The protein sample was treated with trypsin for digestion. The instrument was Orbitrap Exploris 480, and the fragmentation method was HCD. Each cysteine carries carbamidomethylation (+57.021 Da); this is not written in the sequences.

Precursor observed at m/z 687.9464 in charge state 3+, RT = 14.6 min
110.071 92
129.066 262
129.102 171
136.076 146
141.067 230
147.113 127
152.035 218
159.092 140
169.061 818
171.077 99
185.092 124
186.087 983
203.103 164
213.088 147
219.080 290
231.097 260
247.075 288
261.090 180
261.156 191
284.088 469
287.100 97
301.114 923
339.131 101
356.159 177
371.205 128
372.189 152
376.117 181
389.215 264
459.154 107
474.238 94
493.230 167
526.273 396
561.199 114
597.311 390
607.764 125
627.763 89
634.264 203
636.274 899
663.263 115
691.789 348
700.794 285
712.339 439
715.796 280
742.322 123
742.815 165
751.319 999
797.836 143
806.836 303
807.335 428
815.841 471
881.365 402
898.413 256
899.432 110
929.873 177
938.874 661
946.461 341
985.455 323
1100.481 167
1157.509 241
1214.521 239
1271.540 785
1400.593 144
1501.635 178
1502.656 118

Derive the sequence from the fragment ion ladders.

Neutral precursor mass: 2060.817 Da, from m/z 687.9464 at charge 3+.

y ladder from the C-terminus, baseline water + proton = 19.018:
y1 147.113: +128.095 = K
y2 261.156: +114.043 = N
y3 389.215: +128.059 = Q
y4 526.273: +137.058 = H
y5 597.311: +71.038 = A
y6 712.339: +115.028 = D
y7 898.413: +186.074 = W
y8 985.455: +87.042 = S
y9 1100.481: +115.026 = D
y10 1157.509: +57.028 = G
y11 1214.521: +57.012 = G
y12 1271.540: +57.019 = G
y13 1400.593: +129.053 = E
y14 1501.635: +101.042 = T
How far from the last y ion to MH+? 560.19 = a gap of unknown composition

Starting from a proton (1.007), the b series reads from the N-terminus:
b2 186.087: +185.080 = a gap that could be A + N, or G + Q
b3 301.114: +115.027 = D
b5 561.199: +260.085 = a gap that could be E + M

Sequence with mass gaps: <gap 185.080>D<gap 260.085>TEGGGDSWDAHQNK.

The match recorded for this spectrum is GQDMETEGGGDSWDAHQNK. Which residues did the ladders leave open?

185.080: GQ, 185.080 by calculation
260.085: ME, 260.083 by calculation
Whole peptide: calculated 2060.813 Da, measured 2060.817.

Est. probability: 0.99
Peak annotations: 110.071 (imm(H)), 129.102 (y1-H2O), 147.113 (y1), 159.092 (imm(W)), 169.061 (b2-NH3), 186.087 (b2), 203.103 (internal-ET-CO), 213.088 (internal-ET-H2O), 219.080 (internal-DM-CO), 231.097 (internal-ET), 247.075 (internal-DM), 261.090 (internal-ME), 261.156 (y2), 284.088 (b3-NH3), 287.100 (internal-GGGD), 301.114 (b3), 371.205 (y3-H2O), 372.189 (y3-NH3), 376.117 (internal-DME), 389.215 (y3), 493.230 (y8^2), 526.273 (y4), 561.199 (b5), 597.311 (y5), 607.764 (y11^2), 627.763 (y12-NH3^2), 636.274 (y12^2), 691.789 (y13-H2O^2), 700.794 (y13^2), 712.339 (y6), 742.322 (y14-H2O^2), 751.319 (y14^2), 806.836 (y15-H2O^2), 807.335 (y15-NH3^2), 815.841 (y15^2), 881.365 (y16^2), 898.413 (y7), 929.873 (y17-H2O^2), 938.874 (y17^2), 985.455 (y8), 1100.481 (y9), 1157.509 (y10), 1214.521 (y11), 1271.540 (y12), 1400.593 (y13), 1501.635 (y14)